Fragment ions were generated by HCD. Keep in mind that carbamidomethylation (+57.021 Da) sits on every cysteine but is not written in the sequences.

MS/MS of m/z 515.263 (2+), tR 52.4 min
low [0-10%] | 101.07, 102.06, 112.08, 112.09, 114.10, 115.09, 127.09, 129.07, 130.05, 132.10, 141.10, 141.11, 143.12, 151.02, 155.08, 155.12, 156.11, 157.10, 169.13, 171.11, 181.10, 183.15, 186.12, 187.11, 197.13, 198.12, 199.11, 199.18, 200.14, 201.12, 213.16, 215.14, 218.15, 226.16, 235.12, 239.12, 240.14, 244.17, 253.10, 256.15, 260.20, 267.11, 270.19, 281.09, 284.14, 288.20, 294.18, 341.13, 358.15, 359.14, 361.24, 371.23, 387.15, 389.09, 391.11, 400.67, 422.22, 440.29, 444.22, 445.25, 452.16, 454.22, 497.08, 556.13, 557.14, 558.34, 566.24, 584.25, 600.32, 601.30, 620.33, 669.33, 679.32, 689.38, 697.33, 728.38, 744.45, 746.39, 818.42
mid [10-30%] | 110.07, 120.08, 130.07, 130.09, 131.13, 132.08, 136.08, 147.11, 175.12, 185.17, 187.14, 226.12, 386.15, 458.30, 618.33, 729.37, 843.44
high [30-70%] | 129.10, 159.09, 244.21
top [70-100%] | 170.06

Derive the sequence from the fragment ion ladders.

The neutral mass is 1028.511 Da for the 2+ precursor at m/z 515.263.

The y ions, taken from the C-terminus, build up from water plus a proton (19.018):
y1 147.11: +128.09 = K
y2 260.20: +113.09 = L/I
y3 361.24: +101.04 = T
y4 458.30: +97.06 = P
y5 618.33: +160.03 = C(+57.02)
y6 746.39: +128.06 = Q
y7 843.44: +97.05 = P
Intact peptide (MH+) less the final y ion: 186.08 = W

Match: WPQCPTIK, calculated mass 1028.511 Da. Telling L from I takes more than these masses.

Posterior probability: 0.99
Peak identities: 101.07 immonium Q, 129.10 y1-H2O, 130.09 y1-NH3, 147.11 y1, 159.09 immonium W, 256.15 a2, 260.20 y2, 284.14 b2, 341.13 int(CPT-H2O), 359.14 int(CPT), 361.24 y3, 386.15 int(PQC), 422.22 y7++, 440.29 y4-H2O, 458.30 y4, 584.25 int(PQCPT), 600.32 y5-H2O, 601.30 y5-NH3, 618.33 y5, 728.38 y6-H2O, 729.37 y6-NH3, 746.39 y6, 843.44 y7